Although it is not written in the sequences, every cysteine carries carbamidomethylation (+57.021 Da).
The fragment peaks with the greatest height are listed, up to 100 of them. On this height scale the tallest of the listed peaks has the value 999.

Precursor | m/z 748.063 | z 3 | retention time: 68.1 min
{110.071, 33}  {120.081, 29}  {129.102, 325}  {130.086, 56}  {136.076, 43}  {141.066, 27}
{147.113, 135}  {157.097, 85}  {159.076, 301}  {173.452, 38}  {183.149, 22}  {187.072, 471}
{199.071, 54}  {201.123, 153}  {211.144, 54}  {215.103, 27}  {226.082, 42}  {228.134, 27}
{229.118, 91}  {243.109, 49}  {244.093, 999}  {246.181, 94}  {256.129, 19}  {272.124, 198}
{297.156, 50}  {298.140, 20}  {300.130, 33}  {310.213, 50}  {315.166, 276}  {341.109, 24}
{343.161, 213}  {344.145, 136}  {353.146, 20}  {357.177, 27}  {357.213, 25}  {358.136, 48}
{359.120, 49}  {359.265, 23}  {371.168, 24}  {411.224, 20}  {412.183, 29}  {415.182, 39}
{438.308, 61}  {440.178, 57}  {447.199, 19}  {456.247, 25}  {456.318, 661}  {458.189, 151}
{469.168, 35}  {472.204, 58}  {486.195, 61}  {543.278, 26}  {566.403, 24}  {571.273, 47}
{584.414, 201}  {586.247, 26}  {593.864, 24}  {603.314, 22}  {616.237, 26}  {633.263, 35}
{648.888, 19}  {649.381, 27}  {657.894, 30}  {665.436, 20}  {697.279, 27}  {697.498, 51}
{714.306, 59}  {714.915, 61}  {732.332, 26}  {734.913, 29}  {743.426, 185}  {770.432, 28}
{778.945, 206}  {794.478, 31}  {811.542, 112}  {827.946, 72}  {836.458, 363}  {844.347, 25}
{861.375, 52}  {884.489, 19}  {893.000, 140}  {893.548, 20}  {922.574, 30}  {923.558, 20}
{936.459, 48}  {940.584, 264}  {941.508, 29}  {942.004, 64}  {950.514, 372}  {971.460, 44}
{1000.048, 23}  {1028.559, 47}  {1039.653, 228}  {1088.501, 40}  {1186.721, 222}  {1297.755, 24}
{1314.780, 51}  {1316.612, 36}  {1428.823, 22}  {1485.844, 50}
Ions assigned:
| m/z | ion |
|---|---|
| 244.093 | b3 |
| 456.318 | y4 |
| 187.072 | b2 |
| 950.514 | y17++ |
| 836.458 | y15++ |
| 129.102 | y1-H2O |
| 159.076 | a2 |
| 315.166 | a4 |
| 940.584 | y8 |
| 1039.653 | y9 |
| 1186.721 | y10 |
| 343.161 | b4 |
| 778.945 | y14++ |
| 584.414 | y5 |
| 272.124 | GVD internal |
| 743.426 | y13++ |
| 201.123 | DI-CO internal |
| 458.189 | b5 |
| 893.000 | y16++ |
| 344.145 | DID internal |
| 147.113 | y1 |
| 811.542 | y7 |
| 246.181 | y2 |
| 229.118 | DI internal |
| 157.097 | GV internal |
| 827.946 | y15-NH3++ |
| 942.004 | y17-NH3++ |
| 438.308 | y4-H2O |
| 714.915 | y12++ |
| 440.178 | b5-H2O |
| 130.086 | y1-NH3 |
| 211.144 | PL internal |
| 1314.780 | y11 |
| 697.498 | y6 |
| 1485.844 | y13 |
| 310.213 | PLV internal |
| 243.109 | NQ internal |
| 358.136 | DAGN internal |
| 1028.559 | y19++ |
| 571.273 | b6 |
| 226.082 | b3-H2O |
| 415.182 | DIDA internal |
| 300.130 | GNQ internal |
| 922.574 | y8-H2O |
| 657.894 | y11++ |
| 120.081 | immonium F |
| 734.913 | y13-NH3++ |
| 941.508 | y17-H2O++ |
| 770.432 | y14-NH3++ |
| 215.103 | VD internal |
| 228.134 | NI internal |
| 357.177 | ENI internal |
| 649.381 | y11-NH3++ |
| 543.278 | a6 |
| 456.247 | VENI internal |
| 371.168 | AGNQ internal |
| 1297.755 | y11-NH3 |
| 593.864 | y10++ |
| 359.265 | y3 |
| 1000.048 | y18++ |
| 183.149 | PL-CO internal |
| 1428.823 | y12 |
| 923.558 | y8-NH3 |
| 648.888 | y11-H2O++ |
| 884.489 | y16-NH3++ |
| 447.199 | GNQF internal |
Suggested sequence: DAGVDIDAGNQFVENIKPLVK (0.99)
Chemical formula: C99H160N26O33
Bond coverage: 19 of 20
Taxon: Sulfurospirillum multivorans

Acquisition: The study covers Sulfurospirillum multivorans and Sulfurospirillum cavolei NBRC 109482. The sample: material: cells; extract: crude extract, short SDS gel cleanup. Enzymatic digestion was performed using trypsin. Setup: Orbitrap Fusion, HCD.